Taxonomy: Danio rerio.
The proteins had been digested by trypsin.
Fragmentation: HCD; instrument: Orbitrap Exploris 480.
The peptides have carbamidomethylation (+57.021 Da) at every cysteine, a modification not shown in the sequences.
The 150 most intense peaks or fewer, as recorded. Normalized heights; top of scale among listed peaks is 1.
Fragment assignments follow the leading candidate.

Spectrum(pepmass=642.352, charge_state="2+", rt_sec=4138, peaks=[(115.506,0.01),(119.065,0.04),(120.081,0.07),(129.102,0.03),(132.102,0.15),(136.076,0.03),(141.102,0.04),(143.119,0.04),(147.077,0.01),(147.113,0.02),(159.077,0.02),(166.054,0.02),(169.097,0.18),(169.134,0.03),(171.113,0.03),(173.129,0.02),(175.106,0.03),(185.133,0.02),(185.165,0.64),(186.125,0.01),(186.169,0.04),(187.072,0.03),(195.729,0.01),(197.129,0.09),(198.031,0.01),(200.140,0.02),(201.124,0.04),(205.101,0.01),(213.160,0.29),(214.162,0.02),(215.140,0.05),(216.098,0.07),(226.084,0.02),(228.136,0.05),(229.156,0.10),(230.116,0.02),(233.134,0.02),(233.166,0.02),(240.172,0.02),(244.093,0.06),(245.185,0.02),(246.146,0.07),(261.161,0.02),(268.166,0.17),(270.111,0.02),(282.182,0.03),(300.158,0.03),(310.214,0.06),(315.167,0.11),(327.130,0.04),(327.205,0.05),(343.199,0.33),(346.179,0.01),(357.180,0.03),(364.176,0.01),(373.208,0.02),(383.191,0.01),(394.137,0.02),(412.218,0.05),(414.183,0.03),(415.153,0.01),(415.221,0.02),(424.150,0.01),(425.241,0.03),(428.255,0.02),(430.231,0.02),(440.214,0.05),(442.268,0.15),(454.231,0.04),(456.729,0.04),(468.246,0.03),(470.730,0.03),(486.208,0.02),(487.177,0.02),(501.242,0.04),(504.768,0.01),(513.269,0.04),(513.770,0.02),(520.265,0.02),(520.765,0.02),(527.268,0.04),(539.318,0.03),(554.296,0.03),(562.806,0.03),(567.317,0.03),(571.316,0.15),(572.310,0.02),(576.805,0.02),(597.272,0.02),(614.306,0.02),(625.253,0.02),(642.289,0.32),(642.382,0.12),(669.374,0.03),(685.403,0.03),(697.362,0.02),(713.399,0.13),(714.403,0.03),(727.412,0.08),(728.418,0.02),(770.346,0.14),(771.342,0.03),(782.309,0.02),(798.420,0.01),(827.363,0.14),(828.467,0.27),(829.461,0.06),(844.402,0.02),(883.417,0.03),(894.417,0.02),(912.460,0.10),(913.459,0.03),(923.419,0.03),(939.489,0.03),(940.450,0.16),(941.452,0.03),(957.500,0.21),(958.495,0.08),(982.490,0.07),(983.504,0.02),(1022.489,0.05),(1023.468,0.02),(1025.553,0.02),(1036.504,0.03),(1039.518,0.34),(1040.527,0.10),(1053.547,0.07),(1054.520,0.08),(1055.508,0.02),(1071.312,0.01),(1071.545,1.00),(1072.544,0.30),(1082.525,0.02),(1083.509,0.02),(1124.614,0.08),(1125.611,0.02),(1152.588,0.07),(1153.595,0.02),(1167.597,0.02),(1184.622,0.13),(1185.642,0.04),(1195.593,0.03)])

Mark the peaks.
132.102 is y1, 245.185 is y2, 571.316 is y6, 727.412 is y7, 828.467 is y8, 957.500 is y9, 1071.545 is y10, 1184.622 is y11, 213.160 is b2, 327.205 is b3, 713.399 is b6, 982.490 is b9, 1039.518 is b10, 520.265 is b10 2+, 1152.588 is b11, 576.805 is b11 2+, 939.489 is y9-H2O, 1053.547 is y10-H2O, 1054.520 is y10-NH3, 527.268 is y10-H2O 2+, 1167.597 is y11-NH3, 425.241 is b8-H2O 2+, 1022.489 is b10-NH3, 185.165 is a2, 685.403 is a6, 1124.614 is a11, 143.119 is int GI-CO, 171.113 is int GI, 200.140 is int LN-CO, 216.098 is int NE-CO, 226.084 is int NE-H2O, 228.136 is int LN, 244.093 is int NE, 270.111 is int PGD, 327.130 is int PGDG, 357.180 is int LNE, 440.214 is int PGDGI, 501.242 is int NETR, 186.169 is a2 isotope, 214.162 is b2 isotope, 520.765 is b10 2+ isotope, 714.403 is b6 isotope, 728.418 is y7 isotope, 958.495 is y9 isotope, 1040.527 is b10 isotope, 1072.544 is y10 isotope, 1125.611 is a11 isotope, 1153.595 is b11 isotope

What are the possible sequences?
VLNETRPGDGIL (0.99)

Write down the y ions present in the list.
y1, y2, y6, y7, y8, y9, y10 and y11.

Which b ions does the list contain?
b2, b3, b6, b9, b10 and b11.